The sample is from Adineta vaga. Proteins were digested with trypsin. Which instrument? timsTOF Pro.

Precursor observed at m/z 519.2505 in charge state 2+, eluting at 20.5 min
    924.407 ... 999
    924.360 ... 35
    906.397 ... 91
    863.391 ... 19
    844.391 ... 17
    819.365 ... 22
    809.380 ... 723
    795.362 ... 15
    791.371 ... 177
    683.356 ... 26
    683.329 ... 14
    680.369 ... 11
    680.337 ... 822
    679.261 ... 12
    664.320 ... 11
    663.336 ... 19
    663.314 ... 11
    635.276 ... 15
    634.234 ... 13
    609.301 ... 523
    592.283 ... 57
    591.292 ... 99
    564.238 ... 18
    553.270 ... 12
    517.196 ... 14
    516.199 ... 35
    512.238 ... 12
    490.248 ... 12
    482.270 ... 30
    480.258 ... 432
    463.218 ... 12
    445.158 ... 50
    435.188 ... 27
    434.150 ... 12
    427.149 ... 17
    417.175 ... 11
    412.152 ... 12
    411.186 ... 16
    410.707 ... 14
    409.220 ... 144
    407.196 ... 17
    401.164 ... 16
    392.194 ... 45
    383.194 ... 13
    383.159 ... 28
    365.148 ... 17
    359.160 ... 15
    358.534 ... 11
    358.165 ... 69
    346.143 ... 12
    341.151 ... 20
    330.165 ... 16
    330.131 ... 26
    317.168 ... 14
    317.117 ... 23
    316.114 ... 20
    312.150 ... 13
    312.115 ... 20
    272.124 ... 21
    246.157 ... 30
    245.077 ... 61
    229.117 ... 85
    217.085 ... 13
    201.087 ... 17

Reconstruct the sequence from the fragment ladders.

Converting the precursor at m/z 519.2505 (2+) to neutral mass gives 1036.486 Da.

Reading from the C-terminal end, the y series starts at water plus a proton (19.018):
y2 246.157: +227.139 = a gap (could be A + R, or L/I + N, or Q + V, in either order)
y3 409.220: +163.063 = Y
y4 480.258: +71.038 = A
y5 609.301: +129.043 = E
y6 680.337: +71.036 = A
y7 809.380: +129.043 = E
y8 924.407: +115.027 = D
What remains between the final y ion and the whole peptide (MH+)? 113.09 = L/I

With a proton (1.007) as the starting point, the b ladder from the N-terminus reads:
b2 229.117: +228.110 = a gap (could be D + L/I, or E + V, or M + P, in either order)
b3 358.165: +129.048 = E

These singly charged ions give only part of the sequence: LDEAEAY<227.139>. Mass does not tell L from I, so L stands for either.

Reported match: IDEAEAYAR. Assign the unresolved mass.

227.139 = AR (calculated 227.138)
The peptide's calculated mass is 1036.483 Da.

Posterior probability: 0.99
Fragment annotation: y8 924.407, y6 680.337, y7 809.380, y5 609.301, y4 480.258, y7-H2O 791.371, y3 409.220, y5-H2O 591.292, y8-H2O 906.397, b2 229.117, b3 358.165, int. DE 245.077, int. DEAE 445.158, y3-NH3 392.194, y2 246.157, int. AEAY 435.188, int. EAE 330.131, int. AEA 272.124, int. DEA 316.114, int. EA 201.087, b4-H2O 411.186, a3 330.165, y6-NH3 663.314